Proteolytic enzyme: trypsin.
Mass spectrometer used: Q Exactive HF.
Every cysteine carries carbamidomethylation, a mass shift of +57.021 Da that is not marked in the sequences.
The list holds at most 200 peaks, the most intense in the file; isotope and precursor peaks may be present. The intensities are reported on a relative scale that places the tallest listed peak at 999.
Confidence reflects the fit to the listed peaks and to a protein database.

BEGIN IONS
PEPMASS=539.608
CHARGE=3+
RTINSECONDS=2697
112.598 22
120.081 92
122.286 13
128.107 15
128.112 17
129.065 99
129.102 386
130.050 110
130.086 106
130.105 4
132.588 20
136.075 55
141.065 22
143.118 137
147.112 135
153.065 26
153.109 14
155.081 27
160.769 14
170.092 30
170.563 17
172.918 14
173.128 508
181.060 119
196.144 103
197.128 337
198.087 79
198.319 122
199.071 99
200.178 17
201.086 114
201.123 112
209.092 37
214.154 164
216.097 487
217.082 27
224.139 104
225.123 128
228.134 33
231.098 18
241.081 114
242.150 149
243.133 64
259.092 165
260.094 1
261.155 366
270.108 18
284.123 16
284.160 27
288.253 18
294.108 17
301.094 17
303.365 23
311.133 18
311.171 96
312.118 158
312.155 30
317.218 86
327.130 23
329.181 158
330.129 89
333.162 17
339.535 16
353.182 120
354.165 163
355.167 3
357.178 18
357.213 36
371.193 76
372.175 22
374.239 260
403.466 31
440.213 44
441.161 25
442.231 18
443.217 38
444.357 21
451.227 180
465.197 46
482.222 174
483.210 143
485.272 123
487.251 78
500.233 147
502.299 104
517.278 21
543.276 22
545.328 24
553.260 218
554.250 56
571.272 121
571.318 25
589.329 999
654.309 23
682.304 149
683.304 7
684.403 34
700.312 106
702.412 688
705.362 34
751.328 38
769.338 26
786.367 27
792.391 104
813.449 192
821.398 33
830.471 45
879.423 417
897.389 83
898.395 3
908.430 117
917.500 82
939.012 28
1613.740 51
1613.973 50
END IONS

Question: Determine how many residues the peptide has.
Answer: Number of residues: 14.

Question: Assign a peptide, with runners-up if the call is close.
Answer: QLEEAESQLSQLNK
Certainty: 99%
Alternatives: none in contention

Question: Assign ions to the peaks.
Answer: 147.112 is y1 | 261.155 is y2 | 374.239 is y3 | 502.299 is y4 | 589.329 is y5 | 702.412 is y6 | 830.471 is y7 | 917.500 is y8 | 242.150 is b2 | 371.193 is b3 | 500.233 is b4 | 571.272 is b5 | 700.312 is b6 | 129.102 is y1-H2O | 130.086 is y1-NH3 | 357.213 is y3-NH3 | 485.272 is y4-NH3 | 571.318 is y5-H2O | 684.403 is y6-H2O | 813.449 is y7-NH3 | 224.139 is b2-H2O | 225.123 is b2-NH3 | 353.182 is b3-H2O | 354.165 is b3-NH3 | 482.222 is b4-H2O | 483.210 is b4-NH3 | 553.260 is b5-H2O | 554.250 is b5-NH3 | 682.304 is b6-H2O | 769.338 is b7-H2O | 897.389 is b8-H2O | 214.154 is a2 | 543.276 is a5 | 198.087 is SQ-H2O internal | 199.071 is ES-H2O internal | 201.086 is EA internal | 216.097 is SQ internal | 217.082 is ES internal | 228.134 is LN internal | 231.098 is EE-CO internal | 241.081 is EE-H2O internal | 243.133 is LE internal | 259.092 is EE internal | 311.171 is SQL-H2O internal | 312.118 is EEA-H2O internal | 329.181 is SQL internal | 330.129 is EEA internal | 372.175 is LEE internal | 130.105 is y1-H2O iso1 | 260.094 is EE internal iso1 | 355.167 is b3-NH3 iso1 | 683.304 is b6-H2O iso1 | 898.395 is b8-H2O iso1
Another precursor seems to contribute: SLSSCLDGLK/2 at m/z 540.27, with 201.123 is b2 | 317.218 is y3 | 545.328 is y5 | 705.362 is y6 | 792.391 is y7 | 879.423 is y8